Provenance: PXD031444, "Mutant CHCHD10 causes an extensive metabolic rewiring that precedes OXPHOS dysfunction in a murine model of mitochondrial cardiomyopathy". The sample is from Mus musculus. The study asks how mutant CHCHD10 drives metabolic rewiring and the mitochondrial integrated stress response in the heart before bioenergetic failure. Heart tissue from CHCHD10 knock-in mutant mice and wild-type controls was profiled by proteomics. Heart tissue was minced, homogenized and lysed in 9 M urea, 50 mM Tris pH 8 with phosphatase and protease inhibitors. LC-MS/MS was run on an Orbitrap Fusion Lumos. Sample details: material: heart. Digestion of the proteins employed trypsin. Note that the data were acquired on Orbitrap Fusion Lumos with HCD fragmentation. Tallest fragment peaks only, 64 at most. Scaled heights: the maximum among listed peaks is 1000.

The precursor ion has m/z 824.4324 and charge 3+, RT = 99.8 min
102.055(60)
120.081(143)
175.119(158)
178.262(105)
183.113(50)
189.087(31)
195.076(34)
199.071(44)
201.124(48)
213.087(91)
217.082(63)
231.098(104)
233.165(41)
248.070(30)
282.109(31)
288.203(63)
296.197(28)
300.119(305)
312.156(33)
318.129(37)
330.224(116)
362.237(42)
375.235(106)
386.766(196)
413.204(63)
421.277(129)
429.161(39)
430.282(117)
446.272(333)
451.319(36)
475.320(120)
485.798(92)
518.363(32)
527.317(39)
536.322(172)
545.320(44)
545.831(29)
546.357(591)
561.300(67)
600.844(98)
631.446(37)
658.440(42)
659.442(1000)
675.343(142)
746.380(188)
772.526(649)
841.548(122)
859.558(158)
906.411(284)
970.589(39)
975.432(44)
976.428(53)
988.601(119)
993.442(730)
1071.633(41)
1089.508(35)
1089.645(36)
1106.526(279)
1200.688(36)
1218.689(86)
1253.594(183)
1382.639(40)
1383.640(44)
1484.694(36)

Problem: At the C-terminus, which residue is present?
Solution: It is arginine (R).

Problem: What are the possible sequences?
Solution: [TMTpro]-GLAILSETEFLSC[Carbamidomethyl]ANDASIR [99%]

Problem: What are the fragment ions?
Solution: 659.442 is b4, 993.442 is y9, 772.526 is b5, 546.357 is b3, 446.272 is y4, 300.119 is int SET-H2O, 906.411 is y8, 1106.526 is y10, 746.380 is y7, 1253.594 is y11, 175.119 is y1, 859.558 is b6, 120.081 is imm. F, 675.343 is y6, 841.548 is b6-H2O, 475.320 is b2, 988.601 is b7, 375.235 is y3, 231.098 is int ET, 213.087 is int ET-H2O, 1218.689 is b9, 561.300 is y5, 217.082 is int SE, 288.203 is y2, 102.055 is imm. E, 976.428 is y9-H2O 13C, 183.113 is int LS-H2O, 201.124 is int LS, 975.432 is y9-H2O, 199.071 is int SE-H2O, 1383.640 is y12 13C, 362.237 is b1, 1071.633 is b8-H2O, 1382.639 is y12, 970.589 is b7-H2O, 631.446 is a4, 318.129 is int SET, 1200.688 is b9-H2O, 1089.645 is b8, 1089.508 is y10-NH3, 518.363 is a3, 189.087 is int SE-CO, 248.070 is int SC[Carbamidomethyl]

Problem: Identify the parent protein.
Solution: Phospholipase A-2-activating protein (Plaa, P27612), residues 196 to 215.

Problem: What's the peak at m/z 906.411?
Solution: That peak, m/z 906.411, is y8: the last 8 residues (CANDASIR), charge 1+.

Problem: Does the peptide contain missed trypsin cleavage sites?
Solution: No site was missed.

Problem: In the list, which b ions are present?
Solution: b1, b2, b3, b4, b5, b6, b7, b8 and b9.